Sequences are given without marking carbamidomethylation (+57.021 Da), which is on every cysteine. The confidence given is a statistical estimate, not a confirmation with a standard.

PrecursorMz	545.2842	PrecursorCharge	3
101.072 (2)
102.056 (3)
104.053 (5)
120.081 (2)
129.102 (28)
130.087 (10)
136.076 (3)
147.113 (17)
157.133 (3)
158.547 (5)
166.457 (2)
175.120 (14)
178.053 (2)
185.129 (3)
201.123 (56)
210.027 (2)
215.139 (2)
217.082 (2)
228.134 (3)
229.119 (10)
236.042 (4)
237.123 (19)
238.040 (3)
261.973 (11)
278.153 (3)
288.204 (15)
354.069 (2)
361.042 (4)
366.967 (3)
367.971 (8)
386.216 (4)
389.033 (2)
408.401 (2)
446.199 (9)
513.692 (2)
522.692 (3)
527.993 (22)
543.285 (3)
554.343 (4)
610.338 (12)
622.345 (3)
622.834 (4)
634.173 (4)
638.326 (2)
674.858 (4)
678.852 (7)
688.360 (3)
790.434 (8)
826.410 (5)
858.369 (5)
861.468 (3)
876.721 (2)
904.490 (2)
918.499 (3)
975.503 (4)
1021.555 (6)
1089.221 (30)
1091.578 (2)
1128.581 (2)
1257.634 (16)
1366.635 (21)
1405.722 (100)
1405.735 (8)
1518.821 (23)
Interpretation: DLGEKPFRADQVMK
ID confidence: 99%
Elemental formula: C71H116N20O22S
Error: +0.9 ppm
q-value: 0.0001
Peak labels:
- 101.072: imm Q
- 102.056: imm E
- 104.053: imm M
- 120.081: imm F
- 129.102: y1-H2O
- 130.087: y1-NH3
- 147.113: y1
- 201.123: a2
- 228.134: internal QV
- 229.119: b2
- 278.153: y2
- 543.285: b5
- 610.338: y10++
- 674.858: y11++
- 678.852: b12++
- 1091.578: y9
- 1257.634: b11
- 1405.722: y12
- 1518.821: y13

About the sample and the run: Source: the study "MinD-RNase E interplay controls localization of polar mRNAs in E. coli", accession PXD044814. The specimen is from Escherichia coli. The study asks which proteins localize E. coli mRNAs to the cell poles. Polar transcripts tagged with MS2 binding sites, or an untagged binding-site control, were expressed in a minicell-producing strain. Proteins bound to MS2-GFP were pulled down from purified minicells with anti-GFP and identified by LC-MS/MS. Recorded for this sample: strain: chi1488 (minicell-producing); material: minicells (cell poles); extract: anti-GFP pull-down of MS2-GFP-bound RNA, on-bead tryptic digest. The proteins underwent trypsin digestion. The instrument used was Q Exactive Plus. Multiply charged fragments may be listed at their singly charged m/z, since the data were charge-deconvoluted.